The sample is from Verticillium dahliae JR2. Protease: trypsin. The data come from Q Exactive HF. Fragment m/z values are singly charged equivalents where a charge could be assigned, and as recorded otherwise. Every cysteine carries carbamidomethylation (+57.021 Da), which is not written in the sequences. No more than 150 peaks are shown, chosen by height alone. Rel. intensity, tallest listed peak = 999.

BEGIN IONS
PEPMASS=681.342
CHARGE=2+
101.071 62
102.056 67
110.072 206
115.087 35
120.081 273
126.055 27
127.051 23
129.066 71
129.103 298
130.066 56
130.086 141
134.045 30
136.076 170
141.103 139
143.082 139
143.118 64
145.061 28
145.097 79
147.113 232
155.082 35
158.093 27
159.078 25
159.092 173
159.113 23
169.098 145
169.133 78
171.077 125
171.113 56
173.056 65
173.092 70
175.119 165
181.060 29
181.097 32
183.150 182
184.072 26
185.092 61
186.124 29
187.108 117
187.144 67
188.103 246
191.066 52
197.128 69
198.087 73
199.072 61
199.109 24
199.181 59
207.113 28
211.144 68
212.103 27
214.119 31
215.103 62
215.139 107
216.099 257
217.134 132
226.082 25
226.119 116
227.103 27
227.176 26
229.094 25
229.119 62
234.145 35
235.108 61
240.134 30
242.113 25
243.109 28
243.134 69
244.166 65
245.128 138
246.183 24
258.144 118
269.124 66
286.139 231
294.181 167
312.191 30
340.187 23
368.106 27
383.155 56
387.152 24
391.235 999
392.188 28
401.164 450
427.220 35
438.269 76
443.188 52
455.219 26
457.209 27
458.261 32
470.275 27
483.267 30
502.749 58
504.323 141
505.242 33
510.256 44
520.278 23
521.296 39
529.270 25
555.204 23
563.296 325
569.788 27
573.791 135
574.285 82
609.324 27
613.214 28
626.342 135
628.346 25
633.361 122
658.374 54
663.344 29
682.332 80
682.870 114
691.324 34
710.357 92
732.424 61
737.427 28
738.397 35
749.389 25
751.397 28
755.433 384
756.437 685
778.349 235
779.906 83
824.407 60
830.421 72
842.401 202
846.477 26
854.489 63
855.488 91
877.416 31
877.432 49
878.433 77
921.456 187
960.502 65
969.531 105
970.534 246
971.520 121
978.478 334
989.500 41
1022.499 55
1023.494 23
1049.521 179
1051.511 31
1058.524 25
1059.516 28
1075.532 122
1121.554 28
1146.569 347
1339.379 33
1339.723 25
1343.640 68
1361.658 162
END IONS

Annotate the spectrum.
102.056 immonium E; 120.081 immonium F; 129.103 y1-H2O+; 130.086 y1-NH3+; 147.113 y1+; 188.103 a2+; 198.087 b2-H2O+; 199.072 b2-NH3+; 216.099 b2+; 269.124 b3-H2O+; 294.181 y2+; 340.187 int EIP; 391.235 y3+; 443.188 int DNNV; 504.323 y4+; 529.270 y9-H2O++; 573.791 y10++; 613.214 b6-NH3+; 633.361 y5+; 732.424 y6+; 846.477 y7+; 960.502 y8+; 1058.524 y9-NH3+; 1075.532 y9+; 1146.569 y10+

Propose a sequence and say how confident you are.
NTADNNVEIPFK
ID confidence: 99%

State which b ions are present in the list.
b2.

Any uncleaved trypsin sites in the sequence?
Missed sites: 0.

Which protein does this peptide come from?
NADH-ubiquinone oxidoreductase 24 kDa subunit (BJF96_g7282, A0A2J8ES62), residues 44 to 55.